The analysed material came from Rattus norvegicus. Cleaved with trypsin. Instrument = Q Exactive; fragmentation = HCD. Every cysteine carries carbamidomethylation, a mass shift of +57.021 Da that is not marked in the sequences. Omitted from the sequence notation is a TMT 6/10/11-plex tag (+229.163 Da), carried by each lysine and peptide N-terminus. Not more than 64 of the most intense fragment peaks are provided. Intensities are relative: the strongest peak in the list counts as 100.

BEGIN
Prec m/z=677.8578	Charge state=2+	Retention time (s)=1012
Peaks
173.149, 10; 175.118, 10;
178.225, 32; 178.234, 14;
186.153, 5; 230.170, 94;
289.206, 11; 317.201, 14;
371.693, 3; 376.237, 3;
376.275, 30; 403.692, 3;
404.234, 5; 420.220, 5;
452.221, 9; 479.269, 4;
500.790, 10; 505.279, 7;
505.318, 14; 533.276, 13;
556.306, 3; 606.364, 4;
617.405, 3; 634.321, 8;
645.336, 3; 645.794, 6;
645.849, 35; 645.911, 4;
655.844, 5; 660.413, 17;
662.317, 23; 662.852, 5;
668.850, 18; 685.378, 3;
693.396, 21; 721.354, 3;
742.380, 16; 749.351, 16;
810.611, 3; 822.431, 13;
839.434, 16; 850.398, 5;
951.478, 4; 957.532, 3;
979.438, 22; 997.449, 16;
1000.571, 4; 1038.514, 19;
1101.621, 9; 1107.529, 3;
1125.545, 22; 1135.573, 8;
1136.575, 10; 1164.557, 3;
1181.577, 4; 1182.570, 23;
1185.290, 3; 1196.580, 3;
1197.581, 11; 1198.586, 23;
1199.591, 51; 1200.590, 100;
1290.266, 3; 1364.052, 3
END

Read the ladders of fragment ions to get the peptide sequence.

Taking the precursor at m/z 677.8578 with its charge of 2+, we get a neutral mass of 1353.701 Da.

Stepping through the y ions from the C-terminus, beginning from water plus a proton (19.018):
y1 376.275: +357.257 = K(+229.16)
y2 505.318: +129.043 = E
y3 606.364: +101.046 = T
y4 693.396: +87.032 = S
y5 822.431: +129.035 = E
y6 951.478: +129.047 = E
y7 1038.514: +87.036 = S
Last y -> MH+ (whole peptide): 316.19 = S with the terminal +229.16

b series, read from the N-terminus, beginning at a proton (1.007):
b1 317.201: +316.194 = S with the terminal +229.16
b2 404.234: +87.033 = S
b3 533.276: +129.042 = E
b4 662.317: +129.041 = E
b5 749.351: +87.034 = S
b6 850.398: +101.047 = T
b7 979.438: +129.040 = E
From the last b ion up to MH+ less water: 357.26 = K(+229.16)

So the match is SSEESTEK, and its mass works out to 1353.703 Da.

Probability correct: 0.99
Fragment matches: cleaved tag 230.170 | a1 289.206 | b1 317.201 | a2 376.237 | y1 376.275 | b2 404.234 | a3 505.279 | y2 505.318 | b3 533.276 | y3 606.364 | a4 634.321 | b4 662.317 | precursor-18(2+) 668.850 | y4 693.396 | a5 721.354 | b5 749.351 | y5 822.431 | b6 850.398 | y6 951.478 | b7 979.438 | y7 1038.514